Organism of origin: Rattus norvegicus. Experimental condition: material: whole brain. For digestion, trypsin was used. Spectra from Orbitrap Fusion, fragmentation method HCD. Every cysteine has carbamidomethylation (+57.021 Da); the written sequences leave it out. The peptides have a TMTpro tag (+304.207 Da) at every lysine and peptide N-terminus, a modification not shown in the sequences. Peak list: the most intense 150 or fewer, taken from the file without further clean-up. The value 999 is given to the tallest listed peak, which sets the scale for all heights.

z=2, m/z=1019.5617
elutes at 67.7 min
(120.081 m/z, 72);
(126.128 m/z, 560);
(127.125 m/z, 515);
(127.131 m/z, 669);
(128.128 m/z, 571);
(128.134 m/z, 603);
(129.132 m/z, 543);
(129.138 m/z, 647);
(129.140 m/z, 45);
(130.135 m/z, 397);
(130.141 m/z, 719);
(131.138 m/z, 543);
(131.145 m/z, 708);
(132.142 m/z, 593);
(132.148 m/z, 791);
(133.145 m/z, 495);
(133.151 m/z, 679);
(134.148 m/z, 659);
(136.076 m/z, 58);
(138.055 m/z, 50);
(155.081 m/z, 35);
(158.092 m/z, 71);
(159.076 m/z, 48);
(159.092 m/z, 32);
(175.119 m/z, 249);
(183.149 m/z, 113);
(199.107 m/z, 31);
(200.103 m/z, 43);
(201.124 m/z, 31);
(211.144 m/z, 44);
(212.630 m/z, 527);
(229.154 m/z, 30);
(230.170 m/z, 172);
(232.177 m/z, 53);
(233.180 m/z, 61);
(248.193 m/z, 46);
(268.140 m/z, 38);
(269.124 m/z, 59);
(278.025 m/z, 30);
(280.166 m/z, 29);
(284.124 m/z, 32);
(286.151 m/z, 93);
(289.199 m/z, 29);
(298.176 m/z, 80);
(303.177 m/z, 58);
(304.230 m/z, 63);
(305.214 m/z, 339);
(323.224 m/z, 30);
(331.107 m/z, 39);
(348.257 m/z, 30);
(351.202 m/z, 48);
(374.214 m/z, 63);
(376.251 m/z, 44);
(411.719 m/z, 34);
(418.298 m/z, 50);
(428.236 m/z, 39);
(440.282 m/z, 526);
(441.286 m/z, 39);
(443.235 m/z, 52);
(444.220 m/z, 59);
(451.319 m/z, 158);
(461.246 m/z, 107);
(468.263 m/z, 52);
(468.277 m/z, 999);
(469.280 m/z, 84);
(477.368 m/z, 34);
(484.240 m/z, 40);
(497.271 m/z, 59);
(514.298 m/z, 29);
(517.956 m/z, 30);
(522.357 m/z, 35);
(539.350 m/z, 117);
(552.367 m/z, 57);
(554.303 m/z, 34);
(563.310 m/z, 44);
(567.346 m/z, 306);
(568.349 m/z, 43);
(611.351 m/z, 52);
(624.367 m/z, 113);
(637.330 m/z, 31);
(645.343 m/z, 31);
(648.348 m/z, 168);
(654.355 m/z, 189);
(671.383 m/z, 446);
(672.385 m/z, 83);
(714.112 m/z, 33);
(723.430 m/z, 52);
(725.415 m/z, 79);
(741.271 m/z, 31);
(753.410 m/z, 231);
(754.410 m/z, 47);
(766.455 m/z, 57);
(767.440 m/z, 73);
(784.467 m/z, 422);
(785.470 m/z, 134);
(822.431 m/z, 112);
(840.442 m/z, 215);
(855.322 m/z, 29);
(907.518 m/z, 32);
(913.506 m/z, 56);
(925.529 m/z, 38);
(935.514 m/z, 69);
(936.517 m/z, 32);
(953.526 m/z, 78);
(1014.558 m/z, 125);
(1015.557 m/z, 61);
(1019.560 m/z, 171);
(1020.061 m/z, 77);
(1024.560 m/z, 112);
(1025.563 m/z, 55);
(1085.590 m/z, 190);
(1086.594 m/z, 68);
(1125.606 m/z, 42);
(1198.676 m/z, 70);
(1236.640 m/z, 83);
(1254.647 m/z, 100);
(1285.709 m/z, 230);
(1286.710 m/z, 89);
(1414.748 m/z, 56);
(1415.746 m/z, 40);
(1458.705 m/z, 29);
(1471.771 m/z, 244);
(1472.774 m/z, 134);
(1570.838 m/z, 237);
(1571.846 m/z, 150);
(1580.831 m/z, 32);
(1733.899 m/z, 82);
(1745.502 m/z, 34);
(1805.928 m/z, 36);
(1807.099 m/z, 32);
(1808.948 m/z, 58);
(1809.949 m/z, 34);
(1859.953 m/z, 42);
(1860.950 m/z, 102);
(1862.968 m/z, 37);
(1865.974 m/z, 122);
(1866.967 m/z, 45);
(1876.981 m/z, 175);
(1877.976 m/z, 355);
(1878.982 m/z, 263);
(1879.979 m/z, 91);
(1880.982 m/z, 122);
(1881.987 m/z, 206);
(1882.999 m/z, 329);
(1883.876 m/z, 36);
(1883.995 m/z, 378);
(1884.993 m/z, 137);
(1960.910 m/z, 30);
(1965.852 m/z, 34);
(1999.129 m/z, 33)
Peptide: YVGESLATELPISAQR
P(correct): 99%
Modifications: only the fixed ones; Formula: C84[13C]7H149N21[15N]2O29; Monoisotopic mass: 2037.1067 Da; Explained intensity: 77%; Backbone bonds with an ion: 14 of 15; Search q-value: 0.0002; From protein: Germinal-center associated nuclear protein (Mcm3ap, A6JKD0); Position in protein: 987-1002; Order not shown by the fragments: P11-I12
Fragment annotation: reporter ion 126.128; reporter ion 127.125; reporter ion 127.131; reporter ion 128.128; reporter ion 128.134; reporter ion 129.132; reporter ion 129.138; reporter ion 129.140; reporter ion 130.135; reporter ion 130.141; reporter ion 131.138; reporter ion 131.145; reporter ion 132.142; reporter ion 132.148; reporter ion 133.145; reporter ion 133.151; reporter ion 134.148; immonium Y 136.076; y1-NH3 158.092; internal SA 159.076; y1 175.119; internal LP-CO 183.149; internal AQ 200.103; internal SL 201.124; internal LP 211.144; internal PIS-H2O 280.166; y2-NH3 286.151; internal PIS 298.176; y2 303.177; tag ion 305.214; y3 374.214; a1 440.282; a1+i 441.286; y4-H2O 443.235; y4-NH3 444.220; y4 461.246; b1 468.277; b1+i 469.280; internal PISAQ 497.271; a2 539.350; b2 567.346; b2+i 568.349; b3 624.367; y6-NH3 654.355; y6 671.383; y6+i 672.385; a4 725.415; b4 753.410; b4+i 754.410; y7-H2O 766.455; y7-NH3 767.440; y7 784.467; y7+i 785.470; b5-H2O 822.431; b5 840.442; y8 913.506; a6 925.529; b6-H2O 935.514; b6-H2O+i 936.517; b6 953.526; y9 1014.558; y9+i 1015.557; p^2 1019.560; p^2+i 1020.061; b7 1024.560; b7+i 1025.563; y10 1085.590; y10+i 1086.594; b8 1125.606; y11 1198.676; b9-H2O 1236.640; b9 1254.647; y12 1285.709; y12+i 1286.710; y13 1414.748; y13+i 1415.746; y14 1471.771; y14+i 1472.774; y15 1570.838; y15+i 1571.846